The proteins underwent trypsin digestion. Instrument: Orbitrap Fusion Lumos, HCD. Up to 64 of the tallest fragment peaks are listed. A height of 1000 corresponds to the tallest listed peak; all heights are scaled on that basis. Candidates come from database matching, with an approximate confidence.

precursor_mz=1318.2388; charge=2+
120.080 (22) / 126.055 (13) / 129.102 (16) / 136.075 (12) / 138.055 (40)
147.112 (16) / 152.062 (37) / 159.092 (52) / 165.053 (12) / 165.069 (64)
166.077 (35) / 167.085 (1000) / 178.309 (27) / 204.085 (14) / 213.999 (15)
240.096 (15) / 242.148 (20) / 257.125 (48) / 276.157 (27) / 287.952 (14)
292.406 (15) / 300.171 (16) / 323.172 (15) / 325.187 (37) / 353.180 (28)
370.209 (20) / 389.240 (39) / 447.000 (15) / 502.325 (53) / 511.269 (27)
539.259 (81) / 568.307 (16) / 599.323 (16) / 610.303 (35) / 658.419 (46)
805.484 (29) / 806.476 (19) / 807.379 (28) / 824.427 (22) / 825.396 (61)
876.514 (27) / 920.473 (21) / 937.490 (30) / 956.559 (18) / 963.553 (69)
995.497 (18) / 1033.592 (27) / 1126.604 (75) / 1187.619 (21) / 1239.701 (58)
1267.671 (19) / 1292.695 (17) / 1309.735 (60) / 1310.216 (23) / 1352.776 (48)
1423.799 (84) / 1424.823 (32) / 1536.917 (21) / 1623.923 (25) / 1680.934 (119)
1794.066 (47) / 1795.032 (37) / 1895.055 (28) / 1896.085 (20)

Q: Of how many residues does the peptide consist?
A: 25 residues.

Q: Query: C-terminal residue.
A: Lysine, written K.

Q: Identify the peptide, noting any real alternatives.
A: QGALWANTLGSLALLYSAFGVIIEK (prob. 0.90)

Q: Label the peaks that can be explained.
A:
  147.11 y1
  276.16 y2
  389.24 y3
  502.33 y4
  658.42 y6
  805.48 y7
  876.51 y8
  963.55 y9
  1126.60 y10
  1239.70 y11
  1352.78 y12
  1423.80 y13
  1536.92 y14
  1623.92 y15
  1680.93 y16
  1794.07 y17
  1895.06 y18
  257.13 b3
  370.21 b4
  129.10 y1-H2O
  240.10 b3-NH3
  353.18 b4-NH3
  539.26 b5-NH3
  610.30 b6-NH3
  825.40 b8-NH3
  937.49 b9-H2O
  995.50 b10-NH3
  1309.74 parent-NH3++
  242.15 int(GAL)
  300.17 int(LW)
  120.08 immonium F
  136.08 immonium Y
  159.09 immonium W

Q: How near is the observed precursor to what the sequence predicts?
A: +7.9 ppm, based on a calculated m/z of 1318.2283.